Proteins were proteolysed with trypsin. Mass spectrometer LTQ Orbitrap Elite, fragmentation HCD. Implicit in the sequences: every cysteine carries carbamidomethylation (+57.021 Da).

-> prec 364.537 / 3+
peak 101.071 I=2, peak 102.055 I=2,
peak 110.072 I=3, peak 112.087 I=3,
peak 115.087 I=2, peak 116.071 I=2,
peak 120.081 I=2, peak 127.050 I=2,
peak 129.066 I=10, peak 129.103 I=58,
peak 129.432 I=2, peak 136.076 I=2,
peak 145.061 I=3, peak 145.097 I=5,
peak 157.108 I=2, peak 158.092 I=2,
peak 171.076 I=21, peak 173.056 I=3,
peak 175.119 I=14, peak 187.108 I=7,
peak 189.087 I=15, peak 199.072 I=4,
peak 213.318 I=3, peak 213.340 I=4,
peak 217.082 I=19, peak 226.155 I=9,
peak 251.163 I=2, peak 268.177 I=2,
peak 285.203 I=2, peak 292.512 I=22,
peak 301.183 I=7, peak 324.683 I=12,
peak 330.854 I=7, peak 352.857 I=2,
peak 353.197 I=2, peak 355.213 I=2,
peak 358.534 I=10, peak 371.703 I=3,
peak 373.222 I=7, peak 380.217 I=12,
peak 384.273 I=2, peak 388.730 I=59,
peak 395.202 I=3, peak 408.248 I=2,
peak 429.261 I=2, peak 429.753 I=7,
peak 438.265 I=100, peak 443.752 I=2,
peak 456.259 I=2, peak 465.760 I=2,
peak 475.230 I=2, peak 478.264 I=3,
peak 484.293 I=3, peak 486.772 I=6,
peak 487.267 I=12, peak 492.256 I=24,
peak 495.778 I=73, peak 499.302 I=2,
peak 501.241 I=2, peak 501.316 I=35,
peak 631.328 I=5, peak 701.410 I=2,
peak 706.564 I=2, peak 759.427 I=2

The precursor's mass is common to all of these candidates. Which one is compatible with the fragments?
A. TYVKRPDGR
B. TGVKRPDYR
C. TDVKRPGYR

(C)

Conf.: high
Marked peaks: R-NH3 immonium = 112.09, Y immonium = 136.08, y1-H2O = 157.11, y1-NH3 = 158.09, y1 = 175.12, a2 = 189.09, b2-H2O = 199.07, b2 = 217.08, int KR = 285.20, y7 3+ = 292.51, y5 2+ = 324.68, y8 3+ = 330.85, prec-H2O 3+ = 358.53, y6-NH3 2+ = 380.22, int VKR = 384.27, y6 2+ = 388.73, y3 = 395.20, y7-NH3 2+ = 429.75, y7 2+ = 438.27, y4-NH3 = 475.23, y8-H2O 2+ = 486.77, y8-NH3 2+ = 487.27, y4 = 492.26, y8 2+ = 495.78, int DVKR = 499.30, y5-NH3 = 631.33, y6-NH3 = 759.43